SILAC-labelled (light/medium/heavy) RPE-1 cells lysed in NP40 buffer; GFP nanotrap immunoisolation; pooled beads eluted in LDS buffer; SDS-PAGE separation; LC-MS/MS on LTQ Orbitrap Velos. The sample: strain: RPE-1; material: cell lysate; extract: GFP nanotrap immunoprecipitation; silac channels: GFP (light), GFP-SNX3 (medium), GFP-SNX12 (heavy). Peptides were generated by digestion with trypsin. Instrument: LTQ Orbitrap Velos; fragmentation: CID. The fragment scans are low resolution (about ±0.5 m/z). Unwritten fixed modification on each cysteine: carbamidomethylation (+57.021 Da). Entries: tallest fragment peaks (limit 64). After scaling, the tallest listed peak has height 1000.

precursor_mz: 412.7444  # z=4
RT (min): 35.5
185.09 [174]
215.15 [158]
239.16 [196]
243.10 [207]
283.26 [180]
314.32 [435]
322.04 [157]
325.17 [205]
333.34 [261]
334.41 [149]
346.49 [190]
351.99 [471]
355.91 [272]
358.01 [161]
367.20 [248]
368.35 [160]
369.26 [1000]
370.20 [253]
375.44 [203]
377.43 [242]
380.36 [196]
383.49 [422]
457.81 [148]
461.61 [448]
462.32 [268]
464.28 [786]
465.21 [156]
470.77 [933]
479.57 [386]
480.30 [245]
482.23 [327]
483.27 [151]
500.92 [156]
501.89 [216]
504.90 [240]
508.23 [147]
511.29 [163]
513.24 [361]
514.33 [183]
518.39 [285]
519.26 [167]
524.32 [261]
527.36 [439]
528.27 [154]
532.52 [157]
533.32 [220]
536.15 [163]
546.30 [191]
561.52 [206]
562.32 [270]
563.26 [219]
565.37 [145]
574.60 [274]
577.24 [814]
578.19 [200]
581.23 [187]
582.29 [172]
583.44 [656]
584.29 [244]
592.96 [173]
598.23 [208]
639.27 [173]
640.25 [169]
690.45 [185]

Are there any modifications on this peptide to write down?
Yes. To report: a heavy SILAC label on R1 and a heavy SILAC label on R14.

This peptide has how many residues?
Residues: 14.

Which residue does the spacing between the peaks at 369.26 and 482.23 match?
The step is 112.97; leucine or isoleucine (L/I) has residue mass 113.08 and matches it.

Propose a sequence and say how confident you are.
R[+6.0201]AVMLLHTHTITSR[+6.0201] (prob. 99%)

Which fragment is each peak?
m/z 333.34: b3
m/z 369.26: y3
m/z 370.20: y3 13C
m/z 464.28: b4
m/z 465.21: b4 13C
m/z 479.57: y8^2
m/z 482.23: y4
m/z 533.32: b9^2
m/z 577.24: b5
m/z 578.19: b5 13C
m/z 583.44: y5
m/z 584.29: y5 13C
m/z 592.96: y10^2
m/z 690.45: b6

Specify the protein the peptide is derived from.
Stalled ribosome sensor GCN1 (GCN1, Q92616), residues 949 to 962.